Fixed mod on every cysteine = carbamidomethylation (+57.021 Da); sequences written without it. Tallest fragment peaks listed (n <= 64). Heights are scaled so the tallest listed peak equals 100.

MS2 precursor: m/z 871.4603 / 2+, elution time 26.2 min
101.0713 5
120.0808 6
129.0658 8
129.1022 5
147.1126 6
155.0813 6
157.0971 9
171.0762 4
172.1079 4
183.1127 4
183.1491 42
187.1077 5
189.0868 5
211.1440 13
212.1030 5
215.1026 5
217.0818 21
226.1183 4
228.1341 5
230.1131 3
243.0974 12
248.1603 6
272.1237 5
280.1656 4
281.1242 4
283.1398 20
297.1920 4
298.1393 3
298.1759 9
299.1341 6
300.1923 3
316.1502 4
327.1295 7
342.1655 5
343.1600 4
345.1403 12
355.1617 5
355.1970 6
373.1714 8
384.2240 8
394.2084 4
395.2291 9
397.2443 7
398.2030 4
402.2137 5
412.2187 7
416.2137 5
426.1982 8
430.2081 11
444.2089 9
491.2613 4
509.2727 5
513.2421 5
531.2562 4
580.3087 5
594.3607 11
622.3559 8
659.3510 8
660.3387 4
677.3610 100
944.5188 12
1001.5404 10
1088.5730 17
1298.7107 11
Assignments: immonium Q = 101.0713, immonium F = 120.0808, int(GA) = 129.0658, y1-H2O = 129.1022, y1 = 147.1126, int(GP) = 155.0813, int(VG) = 157.0971, int(PI-CO) = 183.1491, int(DV-CO) = 187.1077, a2 = 189.0868, int(PI) = 211.1440, int(GPG) = 212.1030, int(DV) = 215.1026, b2 = 217.0818, int(GAP) = 226.1183, int(VGA) = 228.1341, y2 = 248.1603, int(DVG) = 272.1237, int(PIS-H2O) = 280.1656, int(PGQ) = 283.1398, b3-H2O = 298.1393, int(PIS) = 298.1759, int(SGPG) = 299.1341, b3 = 316.1502, int(DVGA) = 343.1600, b4-H2O = 355.1617, int(PISG) = 355.1970, b4 = 373.1714, y3 = 395.2291, a5 = 416.2137, b5-H2O = 426.1982, int(PGQF) = 430.2081, b5 = 444.2089, int(PISGPG) = 509.2727, int(PGQFT) = 531.2562, y5 = 580.3087, y6-H2O = 659.3510, y6-NH3 = 660.3387, y6 = 677.3610, y9 = 944.5188, y10 = 1001.5404, y11 = 1088.5730, y13 = 1298.7107
Proposed peptides:
  TDVGAPISGPGIPGQFTK	firm, 99%
PTMs: none
Calculated monoisotopic mass: 1740.9046 Da
Bond coverage: 12 of 17
Species: Equus caballus
Neutral mass: 1740.906 Da
Order not shown by the fragments: T1-D2, P6-I7, P10-I12, G14-Q15

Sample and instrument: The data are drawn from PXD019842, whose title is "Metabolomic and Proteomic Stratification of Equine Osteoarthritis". Sample: Equus caballus. Proteins were proteolysed with trypsin. MS instrument: Q Exactive.